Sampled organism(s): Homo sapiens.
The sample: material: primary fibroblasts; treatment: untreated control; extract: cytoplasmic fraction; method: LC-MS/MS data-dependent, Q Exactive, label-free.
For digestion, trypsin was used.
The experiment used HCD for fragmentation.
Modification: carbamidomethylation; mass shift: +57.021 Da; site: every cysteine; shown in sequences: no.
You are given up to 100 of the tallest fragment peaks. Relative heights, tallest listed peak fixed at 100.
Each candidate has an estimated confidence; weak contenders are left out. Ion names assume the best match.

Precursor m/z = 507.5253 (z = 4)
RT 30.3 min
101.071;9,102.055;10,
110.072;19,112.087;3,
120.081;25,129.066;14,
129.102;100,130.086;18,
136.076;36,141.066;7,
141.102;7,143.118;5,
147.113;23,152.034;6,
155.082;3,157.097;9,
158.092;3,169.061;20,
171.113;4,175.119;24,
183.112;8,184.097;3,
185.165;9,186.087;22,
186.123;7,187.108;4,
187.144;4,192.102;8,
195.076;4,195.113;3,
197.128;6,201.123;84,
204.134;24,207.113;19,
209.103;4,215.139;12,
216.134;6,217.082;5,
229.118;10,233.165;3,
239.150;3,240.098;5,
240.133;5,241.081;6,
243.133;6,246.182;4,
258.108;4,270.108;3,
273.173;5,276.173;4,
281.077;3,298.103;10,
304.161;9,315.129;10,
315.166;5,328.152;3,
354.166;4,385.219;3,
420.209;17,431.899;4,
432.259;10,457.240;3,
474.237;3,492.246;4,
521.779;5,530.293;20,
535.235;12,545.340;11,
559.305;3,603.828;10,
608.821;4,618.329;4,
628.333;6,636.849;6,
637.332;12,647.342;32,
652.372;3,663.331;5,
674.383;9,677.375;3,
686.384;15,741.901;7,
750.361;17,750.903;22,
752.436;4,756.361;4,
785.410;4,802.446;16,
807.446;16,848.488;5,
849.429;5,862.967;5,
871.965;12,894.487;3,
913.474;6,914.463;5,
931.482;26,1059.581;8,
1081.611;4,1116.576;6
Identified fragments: {"147.11": "y(1) +K", "204.13": "y(2) +G", "420.21": "y(4) +SE", "535.24": "y(5) +D", "663.33": "y(6) +K", "750.36": "y(7) +S", "849.43": "y(8) +V", "636.85": "y(12) 2+", "686.38": "y(13) 2+ +V", "750.90": "y(14) 2+ +E", "807.45": "y(15) 2+ +I", "871.97": "y(16) 2+ +E", "157.10": "b(2) +VG", "130.09": "y(1)-NH3", "186.12": "y(2)-H2O", "187.11": "y(2)-NH3", "315.17": "y(3)-H2O", "628.33": "y(12)-NH3 2+", "677.38": "y(13)-H2O 2+", "741.90": "y(14)-H2O 2+", "862.97": "y(16)-H2O 2+", "129.10": "a(2)", "315.13": "internal GQE", "385.22": "internal EVR", "101.07": "Imm-Q", "102.06": "Imm-E", "112.09": "Imm-R-NH3"}
Matches: {"VGQEIEVRPGIVSKDSEGK": "99%"}
PTMs: none | Monoisotopic mass: 2026.0695 Da | Mass error: +1.3 ppm | Explained intensity: 35% | Cleavages seen: 13 of 18 | Source protein: Eukaryotic translation initiation factor 2 subunit 3 (EIF2S3, P41091) | Residues: 290-308